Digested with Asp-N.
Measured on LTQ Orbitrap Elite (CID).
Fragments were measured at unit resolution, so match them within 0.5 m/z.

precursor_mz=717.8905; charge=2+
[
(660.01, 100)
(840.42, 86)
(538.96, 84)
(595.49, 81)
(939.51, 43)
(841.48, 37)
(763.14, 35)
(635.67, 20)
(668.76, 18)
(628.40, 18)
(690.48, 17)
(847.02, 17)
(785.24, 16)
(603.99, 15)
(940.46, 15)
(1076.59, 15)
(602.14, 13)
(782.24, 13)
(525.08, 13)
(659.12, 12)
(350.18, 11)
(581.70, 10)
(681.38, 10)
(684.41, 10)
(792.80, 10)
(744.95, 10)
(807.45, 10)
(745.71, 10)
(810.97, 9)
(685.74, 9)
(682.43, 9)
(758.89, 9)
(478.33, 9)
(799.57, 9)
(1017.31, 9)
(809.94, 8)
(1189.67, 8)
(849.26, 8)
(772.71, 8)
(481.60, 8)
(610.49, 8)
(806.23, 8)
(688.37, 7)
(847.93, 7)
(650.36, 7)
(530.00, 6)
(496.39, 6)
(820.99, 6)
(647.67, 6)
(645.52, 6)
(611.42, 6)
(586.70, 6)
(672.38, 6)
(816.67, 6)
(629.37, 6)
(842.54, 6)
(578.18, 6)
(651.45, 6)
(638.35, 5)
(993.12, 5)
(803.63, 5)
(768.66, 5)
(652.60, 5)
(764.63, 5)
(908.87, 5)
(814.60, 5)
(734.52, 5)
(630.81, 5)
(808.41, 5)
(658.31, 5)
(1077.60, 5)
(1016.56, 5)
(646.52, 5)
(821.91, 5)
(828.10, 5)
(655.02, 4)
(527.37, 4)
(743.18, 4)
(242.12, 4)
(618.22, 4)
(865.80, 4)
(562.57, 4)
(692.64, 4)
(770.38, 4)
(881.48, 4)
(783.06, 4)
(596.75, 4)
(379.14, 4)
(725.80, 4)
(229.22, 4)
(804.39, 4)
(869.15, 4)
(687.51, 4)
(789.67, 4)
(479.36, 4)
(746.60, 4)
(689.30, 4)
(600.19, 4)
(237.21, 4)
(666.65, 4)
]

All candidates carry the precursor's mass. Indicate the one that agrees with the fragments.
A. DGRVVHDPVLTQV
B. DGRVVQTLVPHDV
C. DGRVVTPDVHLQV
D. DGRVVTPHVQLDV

Choose C, DGRVVTPDVHLQV. Ion matches (b and y): 6 for A, 8 for B, 14 for C and 9 for D.

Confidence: 99%
Fragment annotation: 229.22 = y2-17, 478.33 = y4-18, 496.39 = y4, 527.37 = b5, 538.96 = b10^2+, 595.49 = y5 or b11^2+, 628.40 = b6, 629.37 = b6 isotope, 807.45 = y7, 808.41 = y7 isotope, 840.42 = b8, 841.48 = b8 isotope, 939.51 = b9, 940.46 = b9 isotope, 1076.59 = b10, 1077.60 = b10 isotope, 1189.67 = b11